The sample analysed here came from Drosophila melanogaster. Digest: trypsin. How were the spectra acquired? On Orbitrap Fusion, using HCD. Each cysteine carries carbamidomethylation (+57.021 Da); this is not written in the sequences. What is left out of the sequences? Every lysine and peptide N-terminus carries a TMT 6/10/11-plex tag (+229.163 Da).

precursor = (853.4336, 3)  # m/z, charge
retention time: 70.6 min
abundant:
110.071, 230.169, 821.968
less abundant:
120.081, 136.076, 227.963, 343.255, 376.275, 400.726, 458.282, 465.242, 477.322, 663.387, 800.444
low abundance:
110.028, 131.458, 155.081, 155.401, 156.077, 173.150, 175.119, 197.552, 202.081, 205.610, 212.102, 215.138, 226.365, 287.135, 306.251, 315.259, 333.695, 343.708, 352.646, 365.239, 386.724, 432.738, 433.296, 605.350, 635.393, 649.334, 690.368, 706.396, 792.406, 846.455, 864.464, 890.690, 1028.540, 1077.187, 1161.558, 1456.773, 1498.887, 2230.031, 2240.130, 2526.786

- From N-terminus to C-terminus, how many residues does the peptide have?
  19 residues long.

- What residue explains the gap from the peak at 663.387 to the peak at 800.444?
  The residue mass of histidine (H) is 137.059, which matches the gap of 137.057.

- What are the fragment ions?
  110.071 -> imm H, 120.081 -> imm F, 136.076 -> imm Y, 230.169 -> intact tag, 315.259 -> a1, 343.255 -> b1, 376.275 -> y1, 400.726 -> y5++, 458.282 -> b2, 477.322 -> y2, 605.350 -> b3, 663.387 -> y4, 706.396 -> b4, 800.444 -> y5, 846.455 -> b6-H2O, 864.464 -> b6, 1161.558 -> y8

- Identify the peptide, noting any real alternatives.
  LDFTGTYSVIASNCHGETK [near certain]

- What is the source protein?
  Stretchin-MLCK (Strn-Mlck, Q9NBC2), residues 208 to 226.

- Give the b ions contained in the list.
  b1, b2, b3, b4 and b6.